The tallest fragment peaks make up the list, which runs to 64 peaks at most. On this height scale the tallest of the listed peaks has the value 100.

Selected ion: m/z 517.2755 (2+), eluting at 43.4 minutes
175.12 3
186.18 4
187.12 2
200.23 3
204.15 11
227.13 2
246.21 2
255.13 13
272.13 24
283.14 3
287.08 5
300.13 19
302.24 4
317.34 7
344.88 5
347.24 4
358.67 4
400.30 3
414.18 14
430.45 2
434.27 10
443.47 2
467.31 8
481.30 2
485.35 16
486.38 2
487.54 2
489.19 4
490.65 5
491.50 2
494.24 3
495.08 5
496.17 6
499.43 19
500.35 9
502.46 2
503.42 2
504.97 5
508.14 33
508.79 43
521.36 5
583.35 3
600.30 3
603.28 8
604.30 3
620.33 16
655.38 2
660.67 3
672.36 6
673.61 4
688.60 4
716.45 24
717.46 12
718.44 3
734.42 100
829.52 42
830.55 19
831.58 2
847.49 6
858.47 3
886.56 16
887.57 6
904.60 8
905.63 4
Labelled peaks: y7 = 734.42, parent-H2O(2+) = 508.14, a2 = 272.13, y7-H2O = 716.45, b2 = 300.13, y6 = 620.33, b3 = 414.18, y7-H2O+i = 717.46, y4 = 434.27, y6-NH3 = 603.28, y8 = 847.49, b4-NH3 = 496.17, y5 = 521.36, y3 = 347.24, y6-NH3+i = 604.30, y1 = 175.12, b5-NH3 = 583.35, b5 = 600.30, y2 = 246.21
First choice: WLNVSSTAR - 0.99
Error: +1.2 ppm
Explained intensity: 48%
Cleavages seen: 8 of 8
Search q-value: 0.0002
Organism: Staphylococcus aureus
Precursor neutral mass: 1032.536 Da
Residues the ladder does not order: none

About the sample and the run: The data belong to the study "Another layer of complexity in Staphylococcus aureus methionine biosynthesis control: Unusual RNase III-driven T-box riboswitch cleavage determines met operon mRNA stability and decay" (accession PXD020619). Origin (species): Staphylococcus aureus subsp. aureus str. Newman. Sample details: strain: Newman; material: cells; medium: chemically defined medium without methionine; treatment: methionine addition after methionine deprivation; dose: 10 mM methionine; time: 60 min after methionine addition; method: Orbitrap Elite, label-free. Cleaved with trypsin. Fragmentation = CID. Fragment masses are of low resolution, good to about 0.5 m/z.